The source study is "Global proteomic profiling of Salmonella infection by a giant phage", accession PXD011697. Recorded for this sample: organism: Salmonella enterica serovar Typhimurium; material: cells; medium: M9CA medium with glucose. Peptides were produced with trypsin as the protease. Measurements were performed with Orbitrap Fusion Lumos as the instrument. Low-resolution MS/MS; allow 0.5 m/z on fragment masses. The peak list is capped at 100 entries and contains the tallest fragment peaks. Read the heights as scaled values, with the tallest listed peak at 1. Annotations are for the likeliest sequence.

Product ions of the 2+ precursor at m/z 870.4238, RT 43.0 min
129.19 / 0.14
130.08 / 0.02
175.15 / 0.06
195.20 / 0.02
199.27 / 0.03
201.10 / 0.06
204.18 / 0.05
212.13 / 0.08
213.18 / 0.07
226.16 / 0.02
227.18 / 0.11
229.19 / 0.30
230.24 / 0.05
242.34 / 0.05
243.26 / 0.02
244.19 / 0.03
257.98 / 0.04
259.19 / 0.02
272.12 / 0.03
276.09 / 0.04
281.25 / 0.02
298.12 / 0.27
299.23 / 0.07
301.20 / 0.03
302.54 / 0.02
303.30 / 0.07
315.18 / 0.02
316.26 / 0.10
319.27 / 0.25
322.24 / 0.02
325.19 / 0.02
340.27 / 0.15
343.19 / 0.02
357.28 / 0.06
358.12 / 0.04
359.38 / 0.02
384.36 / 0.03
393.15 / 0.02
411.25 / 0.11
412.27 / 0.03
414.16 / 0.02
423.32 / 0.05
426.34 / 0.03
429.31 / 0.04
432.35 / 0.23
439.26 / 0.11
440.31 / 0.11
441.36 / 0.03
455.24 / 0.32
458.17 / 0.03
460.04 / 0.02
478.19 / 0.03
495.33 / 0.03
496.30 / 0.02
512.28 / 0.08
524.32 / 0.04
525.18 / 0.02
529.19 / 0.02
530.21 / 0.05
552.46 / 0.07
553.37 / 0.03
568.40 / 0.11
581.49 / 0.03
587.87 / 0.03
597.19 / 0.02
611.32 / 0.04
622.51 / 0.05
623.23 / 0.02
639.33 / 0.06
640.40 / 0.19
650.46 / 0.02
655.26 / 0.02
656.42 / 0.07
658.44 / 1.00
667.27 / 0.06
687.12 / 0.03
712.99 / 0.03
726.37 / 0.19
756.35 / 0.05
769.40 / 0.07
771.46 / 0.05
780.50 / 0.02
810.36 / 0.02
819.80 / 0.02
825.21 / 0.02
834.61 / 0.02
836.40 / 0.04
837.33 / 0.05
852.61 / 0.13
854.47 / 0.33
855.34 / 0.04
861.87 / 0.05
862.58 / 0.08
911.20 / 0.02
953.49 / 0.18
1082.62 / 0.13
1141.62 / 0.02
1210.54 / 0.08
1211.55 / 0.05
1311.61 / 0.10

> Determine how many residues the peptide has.
The peptide is 15 residues long.

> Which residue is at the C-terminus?
Arginine, i.e. R.

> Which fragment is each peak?
658.44 [b_6] | 854.47 [y_7] | 229.19 [b_2] | 298.12 [b_3-H2O] | 726.37 [y_6] | 640.40 [b_6-H2O] | 953.49 [y_8] | 1082.62 [y_9] | 568.40 [y_4] | 411.25 [b_4-H2O] | 1311.61 [y_11] | 316.26 [b_3] | 212.13 [b_2-NH3] | 1210.54 [y_10] | 512.28 [b_5-H2O] | 769.40 [b_7-H2O] | 303.30 [y_2] | 201.10 [a_2] | 639.33 [y_5] | 175.15 [y_1] | 1211.55 [y_10 M+1] | 423.32 [y_3-NH3] | 530.21 [b_5] | 429.31 [b_4] | 855.34 [y_7 M+1] | 836.40 [y_7-H2O]

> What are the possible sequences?
- NNSLTQEVQSAQHQR | confident

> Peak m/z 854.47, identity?
The peak at m/z 854.47 comes from y_7, that is, the last 7 residues (QSAQHQR), charge 1+.

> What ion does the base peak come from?
The peak at m/z 658.44 is b_6: the first 6 residues (NNSLTQ), charge 1+.